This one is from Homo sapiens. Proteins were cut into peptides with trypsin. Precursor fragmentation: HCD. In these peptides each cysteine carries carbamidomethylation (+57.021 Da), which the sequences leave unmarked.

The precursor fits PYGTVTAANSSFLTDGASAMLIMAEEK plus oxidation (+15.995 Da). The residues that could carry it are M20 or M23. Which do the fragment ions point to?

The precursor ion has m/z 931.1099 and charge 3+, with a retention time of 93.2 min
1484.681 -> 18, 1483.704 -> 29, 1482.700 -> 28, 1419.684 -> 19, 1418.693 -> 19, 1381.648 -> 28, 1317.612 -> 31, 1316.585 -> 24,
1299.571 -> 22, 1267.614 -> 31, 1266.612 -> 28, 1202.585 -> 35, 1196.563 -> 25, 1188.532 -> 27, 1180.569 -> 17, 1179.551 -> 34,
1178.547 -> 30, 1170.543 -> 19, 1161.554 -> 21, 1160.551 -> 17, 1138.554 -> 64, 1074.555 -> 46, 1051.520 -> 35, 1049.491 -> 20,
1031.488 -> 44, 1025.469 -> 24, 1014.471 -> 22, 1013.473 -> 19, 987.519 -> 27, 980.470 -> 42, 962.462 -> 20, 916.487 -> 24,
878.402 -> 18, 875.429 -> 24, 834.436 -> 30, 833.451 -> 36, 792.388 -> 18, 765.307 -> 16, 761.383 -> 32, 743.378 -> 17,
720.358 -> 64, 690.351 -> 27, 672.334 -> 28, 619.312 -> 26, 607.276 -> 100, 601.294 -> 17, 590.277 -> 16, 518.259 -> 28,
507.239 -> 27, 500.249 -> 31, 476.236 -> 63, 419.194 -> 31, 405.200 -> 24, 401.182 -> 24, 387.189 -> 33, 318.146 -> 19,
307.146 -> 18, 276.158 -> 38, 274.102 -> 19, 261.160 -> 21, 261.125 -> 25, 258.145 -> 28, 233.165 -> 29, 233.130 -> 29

Modification at M20 explains y5 at 607.276, y6 at 720.358 and y7 at 833.451; modification at M23 does not. The modified site is M20, giving PYGTVTAANSSFLTDGASAM(ox)LIMAEEK.

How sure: very high, 99%
Fragment ions:
  233.130 a2
  233.165 FL-CO internal
  258.145 y2-H2O
  261.125 b2
  261.160 FL internal
  274.102 TDG internal
  276.158 y2
  318.146 b3
  387.189 y3-H2O
  401.182 b4-H2O
  405.200 y3
  419.194 b4
  476.236 y4
  500.249 b5-H2O
  518.259 b5
  601.294 b6-H2O
  607.276 y5
  619.312 b6
  672.334 b7-H2O
  690.351 b7
  720.358 y6
  743.378 b8-H2O
  761.383 b8
  833.451 y7
  875.429 b9
  916.487 y8-CH4SO
  962.462 b10
  980.470 y8
  987.519 y9-CH4SO
  1031.488 b11-H2O
  1049.491 b11
  1051.520 y9
  1074.555 y10-CH4SO
  1138.554 y10
  1178.547 b12-H2O
  1179.551 b12-NH3
  1196.563 b12
  1266.612 y12
  1267.614 y12 isotope
  1381.648 y13
  1418.693 y14-CH4SO
  1419.684 y14-CH4SO isotope
  1482.700 y14
  1483.704 y14 isotope